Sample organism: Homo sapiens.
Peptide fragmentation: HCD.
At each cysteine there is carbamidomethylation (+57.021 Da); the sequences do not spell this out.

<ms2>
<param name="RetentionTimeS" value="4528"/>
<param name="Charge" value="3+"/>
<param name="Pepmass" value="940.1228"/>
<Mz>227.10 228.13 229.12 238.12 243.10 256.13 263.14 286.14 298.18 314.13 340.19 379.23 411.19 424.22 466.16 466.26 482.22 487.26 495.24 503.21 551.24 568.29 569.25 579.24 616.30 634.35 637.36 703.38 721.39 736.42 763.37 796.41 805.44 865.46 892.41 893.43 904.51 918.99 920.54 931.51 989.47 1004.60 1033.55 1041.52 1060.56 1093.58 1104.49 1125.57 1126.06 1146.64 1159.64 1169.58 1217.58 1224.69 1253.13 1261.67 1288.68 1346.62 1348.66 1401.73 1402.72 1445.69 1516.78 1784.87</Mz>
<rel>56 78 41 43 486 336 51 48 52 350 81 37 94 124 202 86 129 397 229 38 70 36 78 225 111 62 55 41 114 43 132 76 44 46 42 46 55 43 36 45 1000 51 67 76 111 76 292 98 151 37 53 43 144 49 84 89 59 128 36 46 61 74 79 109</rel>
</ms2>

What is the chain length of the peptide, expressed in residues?
26 amino acid residues.

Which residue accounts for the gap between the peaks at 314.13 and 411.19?
For a gap of 97.06, the match is proline (P), with residue mass 97.05.

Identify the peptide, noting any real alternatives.
* (ac)-AEAPASPAPLSPLEVELDPEFEPQSR (90%)

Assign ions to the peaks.
ion	m/z
int PE	227.10
int EV	229.12
int PAS-H2O	238.12
b2+	243.10
int PAS	256.13
a3+	286.14
int PLS	298.18
b3+	314.13
int PLE	340.19
int PAPL	379.23
b4+	411.19
int PASPA	424.22
int PAPLS	466.26
b5+	482.22
y4+	487.26
y8++	495.24
int PEFE	503.21
b6-H2O+	551.24
b6+	569.25
y5+	616.30
int PLSPLE	637.36
y6+	763.37
y7+	892.41
y8+	989.47
y18++	1041.52
y9+	1104.49
y20++	1125.57
y20++ 13C	1126.06
y10+	1217.58
y23++	1253.13
y11+	1346.62
y12+	1445.69
y15+	1784.87

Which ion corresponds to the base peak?
Assignment for m/z 989.47: y8+, i.e. the last 8 residues (PEFEPQSR), charge 1+.

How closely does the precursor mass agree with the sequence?
m/z (calc) = 940.1309; error = -8.6 ppm.

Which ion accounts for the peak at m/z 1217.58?
At m/z 1217.58: y10+, corresponding to the last 10 residues (LDPEFEPQSR), charge 1+.